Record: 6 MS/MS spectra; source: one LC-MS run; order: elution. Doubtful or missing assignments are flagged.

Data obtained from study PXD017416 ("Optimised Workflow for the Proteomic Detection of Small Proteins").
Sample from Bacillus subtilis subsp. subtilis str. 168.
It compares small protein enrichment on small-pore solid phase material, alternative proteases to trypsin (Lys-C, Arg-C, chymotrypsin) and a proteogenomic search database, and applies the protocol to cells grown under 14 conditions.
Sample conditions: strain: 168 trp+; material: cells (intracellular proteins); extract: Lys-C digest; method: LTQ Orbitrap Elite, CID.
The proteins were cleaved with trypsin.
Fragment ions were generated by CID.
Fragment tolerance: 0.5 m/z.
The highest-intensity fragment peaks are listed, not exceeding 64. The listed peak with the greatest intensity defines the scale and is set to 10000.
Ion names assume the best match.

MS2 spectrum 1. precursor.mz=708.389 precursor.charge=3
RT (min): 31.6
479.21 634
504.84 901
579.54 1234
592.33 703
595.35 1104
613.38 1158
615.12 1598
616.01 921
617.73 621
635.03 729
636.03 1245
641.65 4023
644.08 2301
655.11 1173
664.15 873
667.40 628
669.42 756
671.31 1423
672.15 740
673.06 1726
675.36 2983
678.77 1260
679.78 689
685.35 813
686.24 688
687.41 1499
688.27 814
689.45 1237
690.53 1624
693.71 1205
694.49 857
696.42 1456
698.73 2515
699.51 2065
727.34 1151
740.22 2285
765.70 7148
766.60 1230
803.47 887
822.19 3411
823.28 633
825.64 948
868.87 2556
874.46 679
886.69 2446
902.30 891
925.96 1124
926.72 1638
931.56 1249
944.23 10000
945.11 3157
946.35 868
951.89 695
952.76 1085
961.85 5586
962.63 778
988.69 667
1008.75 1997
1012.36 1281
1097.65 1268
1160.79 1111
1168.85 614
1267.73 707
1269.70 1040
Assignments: 636.03 is y12++ | 671.31 is y13++ +A | 740.22 is y14++ +H | 868.87 is y17++ +SGI | 925.96 is y18++ +D | 617.73 is y18+++ | 961.85 is y19++ +A | 641.65 is y19+++ | 1012.36 is y20++ +T | 675.36 is y20+++ | 504.84 is b10++ | 988.69 is b20++
Peptide candidates:
1. VTADSGIHARPATVLVQTASK via the M+1 peak (unlikely)
2. VTADSGIHARPATVLVQ[+0.9840]TASK (unlikely)

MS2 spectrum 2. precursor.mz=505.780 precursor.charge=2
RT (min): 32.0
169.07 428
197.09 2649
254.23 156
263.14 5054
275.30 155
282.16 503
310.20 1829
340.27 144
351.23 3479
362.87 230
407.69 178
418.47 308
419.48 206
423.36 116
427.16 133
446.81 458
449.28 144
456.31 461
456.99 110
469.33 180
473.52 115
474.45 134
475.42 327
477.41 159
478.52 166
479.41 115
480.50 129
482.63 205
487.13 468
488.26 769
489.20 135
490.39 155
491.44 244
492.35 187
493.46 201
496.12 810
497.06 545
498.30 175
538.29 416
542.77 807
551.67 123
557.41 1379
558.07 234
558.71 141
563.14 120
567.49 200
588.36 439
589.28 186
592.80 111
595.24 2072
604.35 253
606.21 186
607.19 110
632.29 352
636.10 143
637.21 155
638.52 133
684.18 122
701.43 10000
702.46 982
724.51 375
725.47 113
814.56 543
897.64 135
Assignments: no ion series assigned
Peptide candidates: no confident match

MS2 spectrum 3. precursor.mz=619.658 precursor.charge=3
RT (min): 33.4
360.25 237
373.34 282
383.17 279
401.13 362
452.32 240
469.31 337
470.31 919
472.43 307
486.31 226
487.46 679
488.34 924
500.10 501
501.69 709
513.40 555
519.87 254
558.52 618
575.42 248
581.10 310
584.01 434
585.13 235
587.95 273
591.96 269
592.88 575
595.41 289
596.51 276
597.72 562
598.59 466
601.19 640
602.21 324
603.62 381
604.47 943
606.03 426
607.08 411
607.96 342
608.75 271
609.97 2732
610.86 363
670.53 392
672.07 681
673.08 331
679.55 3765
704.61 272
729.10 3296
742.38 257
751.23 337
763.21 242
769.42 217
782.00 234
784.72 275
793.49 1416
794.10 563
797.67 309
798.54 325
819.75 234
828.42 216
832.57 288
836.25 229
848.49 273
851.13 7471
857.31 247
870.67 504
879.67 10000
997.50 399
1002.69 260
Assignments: 575.42 is y4 | 832.57 is y6 +QE | 679.55 is y11++ | 729.10 is y12++ +V | 793.49 is y13++ +E | 851.13 is y14++ +D | 879.67 is y15++ +G | 401.13 is b4 | 742.38 is b7 +VEI
Peptide candidates:
1. VGDEVEIIGLQEE[+57.0215]NKK (possible)
2. VGDEVEIIGLQE[+57.0215]ENKK (unlikely)
3. VGDEVEIIGLQEENK[+57.0215]K (unlikely)
The peaks do not settle the modification site.

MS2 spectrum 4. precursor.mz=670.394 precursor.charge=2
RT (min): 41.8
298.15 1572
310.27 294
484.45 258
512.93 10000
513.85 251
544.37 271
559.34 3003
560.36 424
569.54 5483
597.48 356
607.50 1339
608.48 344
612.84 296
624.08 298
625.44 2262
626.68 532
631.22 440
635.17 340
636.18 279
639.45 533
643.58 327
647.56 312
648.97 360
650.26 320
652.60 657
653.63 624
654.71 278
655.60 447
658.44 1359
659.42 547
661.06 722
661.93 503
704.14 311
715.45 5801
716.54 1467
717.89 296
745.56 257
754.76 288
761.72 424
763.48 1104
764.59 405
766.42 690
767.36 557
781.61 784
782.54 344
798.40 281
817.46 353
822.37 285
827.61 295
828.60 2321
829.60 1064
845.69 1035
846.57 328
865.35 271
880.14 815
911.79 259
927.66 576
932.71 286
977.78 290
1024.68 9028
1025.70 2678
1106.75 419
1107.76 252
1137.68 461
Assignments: 559.34 is y5 | 658.44 is y6 +V | 715.45 is y7 +G | 828.60 is y8 +I | 927.66 is y9 +V | 1024.68 is y10 +P | 512.93 is y10++ | 1137.68 is y11 +L | 569.54 is y11++ | 625.44 is b6 | 781.61 is b8 +GV | 977.78 is b10 +PV | 1106.75 is b11 +Q[+0.9840] | 298.15 is b3-H2O | 607.50 is b6-H2O | 763.48 is b8-H2O | 484.45 is a5 | 597.48 is a6 | 560.36 is y5 13C | 608.48 is b6-H2O 13C | 659.42 is y6 13C | 716.54 is y7 13C | 764.59 is b8-H2O 13C | 782.54 is b8 13C | 829.60 is y8 13C | 1025.70 is y10 13C | 1107.76 is b11 13C
Peptide candidates:
1. TTLPVIGVPVQ[+0.9840]SK (confident)

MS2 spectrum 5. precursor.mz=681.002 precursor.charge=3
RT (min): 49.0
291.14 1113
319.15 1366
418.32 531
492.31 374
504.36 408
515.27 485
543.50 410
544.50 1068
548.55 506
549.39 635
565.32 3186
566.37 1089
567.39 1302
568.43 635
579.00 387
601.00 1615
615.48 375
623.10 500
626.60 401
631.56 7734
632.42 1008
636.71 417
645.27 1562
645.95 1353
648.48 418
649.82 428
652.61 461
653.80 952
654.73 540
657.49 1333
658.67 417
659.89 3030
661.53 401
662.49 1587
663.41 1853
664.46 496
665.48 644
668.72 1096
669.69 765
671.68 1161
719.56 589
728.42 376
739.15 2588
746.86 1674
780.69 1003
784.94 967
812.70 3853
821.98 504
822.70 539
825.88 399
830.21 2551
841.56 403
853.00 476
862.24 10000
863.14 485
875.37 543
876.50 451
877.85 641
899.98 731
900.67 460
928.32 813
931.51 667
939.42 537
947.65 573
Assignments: 492.31 is y4 | 931.51 is y8 | 544.50 is y9++ +R | 601.00 is y10++ +I | 657.49 is y11++ +I | 739.15 is y12++ +Y | 812.70 is y13++ +M[+15.9949] | 862.24 is y14++ +V | 319.15 is b2 +[+26.0157]-YE | 418.32 is b3 +V | 565.32 is b4 +M[+15.9949] | 728.42 is b5 +Y | 661.53 is b10++ | 291.14 is a2 | 566.37 is b4 13C
Peptide candidates:
1. [+26.0157]-YEVM[+15.9949]YIIRPNIDEESK (likely)

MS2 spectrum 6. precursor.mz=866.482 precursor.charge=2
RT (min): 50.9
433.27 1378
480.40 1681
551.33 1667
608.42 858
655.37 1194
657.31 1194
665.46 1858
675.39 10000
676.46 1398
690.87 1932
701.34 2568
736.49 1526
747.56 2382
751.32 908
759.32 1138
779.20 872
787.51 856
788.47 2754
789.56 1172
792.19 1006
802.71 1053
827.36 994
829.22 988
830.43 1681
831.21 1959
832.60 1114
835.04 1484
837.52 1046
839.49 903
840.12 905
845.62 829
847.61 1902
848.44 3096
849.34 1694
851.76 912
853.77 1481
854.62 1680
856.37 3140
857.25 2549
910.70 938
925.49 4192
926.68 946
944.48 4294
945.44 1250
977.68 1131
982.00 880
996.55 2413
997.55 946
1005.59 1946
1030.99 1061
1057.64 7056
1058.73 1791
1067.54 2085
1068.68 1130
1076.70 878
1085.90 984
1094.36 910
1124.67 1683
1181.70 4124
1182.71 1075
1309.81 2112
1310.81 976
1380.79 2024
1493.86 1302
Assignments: 675.39 is y7 | 788.47 is y8 +L | 925.49 is y9 +H | 996.55 is y10 +A | 1067.54 is y11 +A | 1124.67 is y12 +G | 1181.70 is y13 +G | 1309.81 is y15 +GA | 655.37 is y15++ | 1380.79 is y16 +A | 690.87 is y16++ | 1493.86 is y17 +I | 747.56 is y17++ | 480.40 is b5 | 551.33 is b6 +A | 608.42 is b7 +G | 665.46 is b8 +G | 736.49 is b9 +A | 944.48 is b11 +AH | 1057.64 is b12 +L | 676.46 is y7 13C | 789.56 is y8 13C | 926.68 is y9 13C | 945.44 is b11 13C | 997.55 is y10 13C | 1058.73 is b12 13C | 1068.68 is y11 13C | 1182.71 is y13 13C | 1310.81 is y15 13C
Peptide candidates:
1. [+26.0157]-VIIAGAGGAAHLPGMTAAK (probable)